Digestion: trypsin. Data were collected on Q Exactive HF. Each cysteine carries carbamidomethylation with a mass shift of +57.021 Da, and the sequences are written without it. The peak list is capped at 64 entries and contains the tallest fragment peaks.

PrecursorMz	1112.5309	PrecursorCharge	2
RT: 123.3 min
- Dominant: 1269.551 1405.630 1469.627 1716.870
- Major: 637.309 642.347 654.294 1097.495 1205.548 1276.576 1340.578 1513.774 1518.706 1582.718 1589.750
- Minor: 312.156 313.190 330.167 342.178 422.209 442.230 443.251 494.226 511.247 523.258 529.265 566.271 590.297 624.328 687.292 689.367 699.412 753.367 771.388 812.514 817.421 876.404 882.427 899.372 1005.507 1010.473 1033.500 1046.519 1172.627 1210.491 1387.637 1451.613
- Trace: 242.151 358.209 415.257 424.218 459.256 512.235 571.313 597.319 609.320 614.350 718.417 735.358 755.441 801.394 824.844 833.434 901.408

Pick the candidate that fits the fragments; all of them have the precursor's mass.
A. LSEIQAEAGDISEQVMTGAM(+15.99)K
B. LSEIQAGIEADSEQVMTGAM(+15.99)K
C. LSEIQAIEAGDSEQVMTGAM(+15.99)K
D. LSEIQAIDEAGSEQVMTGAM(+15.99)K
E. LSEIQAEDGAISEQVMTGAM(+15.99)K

Best fit: C
Looking at matched b and y ions, we get 12 for A, 11 for B, 15 for C, 13 for D and 12 for E.

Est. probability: 99%
Ion assignments:
312.156 b(3)-H2O
313.190 internal-IQA
330.167 b(3)
358.209 y(4)-CH4SO
415.257 a(4)
422.209 y(4)
442.230 internal-EIQA
443.251 b(4)
459.256 y(5)-CH4SO
523.258 y(5)
571.313 b(5)
590.297 y(6)-CH4SO
614.350 a(6)
624.328 b(6)-H2O
642.347 b(6)
654.294 y(6)
689.367 y(7)-CH4SO
735.358 y(7)-H2O
753.367 y(7)
755.441 b(7)
1010.473 y(9)
1033.500 y(10)-CH4SO
1097.495 y(10)
1205.548 y(12)-CH4SO
1269.551 y(12)
1340.578 y(13)
1405.630 y(14)-CH4SO
1451.613 y(14)-H2O
1469.627 y(14)
1582.718 y(15)
1589.750 y(16)-CH4SO